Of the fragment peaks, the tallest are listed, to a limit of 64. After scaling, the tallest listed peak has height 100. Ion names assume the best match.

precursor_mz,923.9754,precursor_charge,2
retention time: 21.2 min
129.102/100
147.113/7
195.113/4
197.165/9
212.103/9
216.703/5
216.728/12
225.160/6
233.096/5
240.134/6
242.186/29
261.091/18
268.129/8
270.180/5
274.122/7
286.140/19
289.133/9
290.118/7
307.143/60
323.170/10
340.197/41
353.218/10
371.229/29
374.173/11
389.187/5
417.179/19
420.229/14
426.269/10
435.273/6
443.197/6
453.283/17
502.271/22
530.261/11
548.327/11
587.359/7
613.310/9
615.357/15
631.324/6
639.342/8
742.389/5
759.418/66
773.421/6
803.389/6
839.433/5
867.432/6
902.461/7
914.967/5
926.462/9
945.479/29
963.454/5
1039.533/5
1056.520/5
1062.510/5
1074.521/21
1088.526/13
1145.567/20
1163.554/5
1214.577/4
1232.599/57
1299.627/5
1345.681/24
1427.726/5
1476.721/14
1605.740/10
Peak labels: y1-H2O+ = 129.10, y6+ = 759.42, y2+ = 307.14, y11+ = 1232.60, int. PNK = 340.20, b2+ = 242.19, b3+ = 371.23, y8+ = 945.48, y12+ = 1345.68, b4+ = 502.27, y9+ = 1074.52, y10+ = 1145.57, int. EM = 261.09, int. PNKI = 453.28, b5+ = 615.36, y13+ = 1476.72, y3+ = 420.23, b10+ = 1088.53, y4+ = 548.33, int. EML = 374.17, y14+ = 1605.74, b3-H2O+ = 353.22, int. PN = 212.10, int. PNKIC[Carbamidomethyl] = 613.31, y2-H2O+ = 289.13, a5+ = 587.36, b8+ = 902.46, y2-NH3+ = 290.12, y1+ = 147.11, int. IC[Carbamidomethyl] = 274.12, y15++ = 867.43, y14++ = 803.39, b2-NH3+ = 225.16, b7+ = 773.42, p-H2O++ = 914.97, int. KEM = 389.19, b12+ = 1299.63, b13+ = 1427.73, int. EM-CO = 233.10, y6-NH3+ = 742.39, y9-H2O+ = 1056.52, y11-H2O+ = 1214.58
Proposed peptide: LKEMLSAEGEPNKIC[Carbamidomethyl]K
How sure: 0.99
Mods: carbamidomethylation on C15
Elemental formula: C78H135N21O26S2
Calculated monoisotopic mass: 1845.9329 Da
Precursor mass error: +1.8 ppm
Explained intensity: 81%
Cleavages seen: 13 of 15
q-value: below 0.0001
Protein match: Heat shock protein 90 (EmuJ_000008700, A0A087VWA8)
Residues: 126-141
Protein's organism: Echinococcus multilocularis
Stretches of unproven order: G9-E10, P11-N12

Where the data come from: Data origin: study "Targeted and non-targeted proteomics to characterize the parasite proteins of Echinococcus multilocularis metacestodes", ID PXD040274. The origin of the sample is Echinococcus multilocularis. The sample: material: metacestode vesicle tissue; method: nanoLC C18, Q Exactive, data-dependent label-free. Digestion was done with trypsin. Fragmentation type: HCD.